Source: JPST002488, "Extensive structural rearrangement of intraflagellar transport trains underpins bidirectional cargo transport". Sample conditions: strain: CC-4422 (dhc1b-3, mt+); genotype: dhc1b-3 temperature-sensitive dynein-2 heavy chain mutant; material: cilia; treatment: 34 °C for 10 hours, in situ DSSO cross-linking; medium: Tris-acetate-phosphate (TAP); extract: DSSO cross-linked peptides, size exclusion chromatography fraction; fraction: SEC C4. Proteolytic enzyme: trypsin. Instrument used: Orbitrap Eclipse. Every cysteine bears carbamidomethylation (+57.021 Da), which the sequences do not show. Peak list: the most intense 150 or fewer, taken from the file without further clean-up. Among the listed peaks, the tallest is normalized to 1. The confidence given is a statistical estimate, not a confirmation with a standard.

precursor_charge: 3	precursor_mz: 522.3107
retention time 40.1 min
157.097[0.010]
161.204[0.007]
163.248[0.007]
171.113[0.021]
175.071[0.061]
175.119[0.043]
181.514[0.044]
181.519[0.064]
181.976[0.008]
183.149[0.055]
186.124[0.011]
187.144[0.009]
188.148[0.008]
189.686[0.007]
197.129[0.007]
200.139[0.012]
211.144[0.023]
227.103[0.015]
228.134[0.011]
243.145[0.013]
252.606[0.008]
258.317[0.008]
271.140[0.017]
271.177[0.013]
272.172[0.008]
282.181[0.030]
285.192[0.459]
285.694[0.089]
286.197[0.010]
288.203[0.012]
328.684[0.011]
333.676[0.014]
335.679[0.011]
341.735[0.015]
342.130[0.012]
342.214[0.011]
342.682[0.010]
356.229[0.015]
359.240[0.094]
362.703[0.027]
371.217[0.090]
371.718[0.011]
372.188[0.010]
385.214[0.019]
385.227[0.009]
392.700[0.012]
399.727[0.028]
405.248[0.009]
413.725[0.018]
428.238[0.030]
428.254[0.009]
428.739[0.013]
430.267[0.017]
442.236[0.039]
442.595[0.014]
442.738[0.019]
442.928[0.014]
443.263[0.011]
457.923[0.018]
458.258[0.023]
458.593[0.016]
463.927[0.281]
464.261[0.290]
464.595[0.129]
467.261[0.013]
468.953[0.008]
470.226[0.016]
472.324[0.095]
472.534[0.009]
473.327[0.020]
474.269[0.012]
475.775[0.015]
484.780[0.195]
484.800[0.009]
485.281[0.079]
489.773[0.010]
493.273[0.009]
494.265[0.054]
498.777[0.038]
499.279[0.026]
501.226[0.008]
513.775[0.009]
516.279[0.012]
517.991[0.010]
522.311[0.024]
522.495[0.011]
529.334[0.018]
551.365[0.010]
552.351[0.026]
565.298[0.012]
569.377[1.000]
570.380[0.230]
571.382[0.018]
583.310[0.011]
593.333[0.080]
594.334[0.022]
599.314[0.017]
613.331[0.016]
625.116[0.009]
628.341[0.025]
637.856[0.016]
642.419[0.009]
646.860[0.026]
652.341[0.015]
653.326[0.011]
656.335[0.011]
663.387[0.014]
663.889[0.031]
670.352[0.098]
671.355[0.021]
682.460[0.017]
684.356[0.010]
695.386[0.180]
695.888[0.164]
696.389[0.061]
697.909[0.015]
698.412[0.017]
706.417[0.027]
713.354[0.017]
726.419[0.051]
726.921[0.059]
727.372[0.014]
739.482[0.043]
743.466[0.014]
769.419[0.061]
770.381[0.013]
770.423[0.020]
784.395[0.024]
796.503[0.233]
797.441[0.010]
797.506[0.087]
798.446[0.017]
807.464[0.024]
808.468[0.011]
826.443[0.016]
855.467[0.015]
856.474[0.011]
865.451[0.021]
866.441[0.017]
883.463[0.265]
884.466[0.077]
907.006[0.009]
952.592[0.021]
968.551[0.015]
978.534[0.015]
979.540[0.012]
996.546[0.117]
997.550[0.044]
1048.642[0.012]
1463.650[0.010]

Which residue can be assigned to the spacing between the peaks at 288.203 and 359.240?
The interval measures 71.037 and matches alanine (A), residue mass 71.037.

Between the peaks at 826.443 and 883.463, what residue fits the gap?
Gap: 57.020 | Match: glycine (G) | Residue mass: 57.021

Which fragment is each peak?
175.12 y1; 288.20 y2; 359.24 y3; 472.32 y4; 569.38 y5; 285.19 y5++; 682.46 y6; 341.74 y6++; 739.48 y7; 796.50 y8; 952.59 y10; 697.91 y14++; 726.42 y15++; 171.11 b2; 228.13 b3; 356.23 b4; 613.33 b6; 670.35 b7; 335.68 b7++; 769.42 b8; 385.21 b8++; 826.44 b9; 413.73 b9++; 883.46 b10; 442.24 b10++; 996.55 b11; 498.78 b11++; 271.18 y2-NH3; 342.21 y3-NH3; 552.35 y5-NH3; 467.26 b5-H2O; 652.34 b7-H2O; 653.33 b7-NH3; 865.45 b10-H2O; 866.44 b10-NH3; 978.53 b11-H2O; 489.77 b11-H2O++; 200.14 a3; 798.45 a9; 855.47 a10; 968.55 a11; 522.31 prec+++; 157.10 int GV; 183.15 int IP-CO; 186.12 int GK; 211.14 int IP; 243.15 int GGK; 271.14 int GVGG; 282.18 int PLA; 372.19 int GGKE; 285.69 y5++ isotope; 286.20 y5++ 2nd isotope; 442.74 b10++ isotope; 473.33 y4 isotope; 499.28 b11++ isotope; 570.38 y5 isotope; 571.38 y5 2nd isotope; 671.36 b7 isotope; 698.41 y14++ isotope; 726.92 y15++ isotope; 770.42 b8 isotope; 797.51 y8 isotope; 856.47 a10 isotope; 884.47 b10 isotope; 979.54 b11-H2O isotope; 997.55 b11 isotope

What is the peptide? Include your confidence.
LGGKEQGVGGIPLALR
Chance of being right: 0.99

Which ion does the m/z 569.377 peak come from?
For m/z 569.377, the assignment is y5: the last 5 residues (PLALR), charge 1+.

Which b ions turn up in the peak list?
b2, b3, b4, b6, b7, b8, b9, b10 and b11.

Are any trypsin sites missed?
Missed sites: 1, after K4.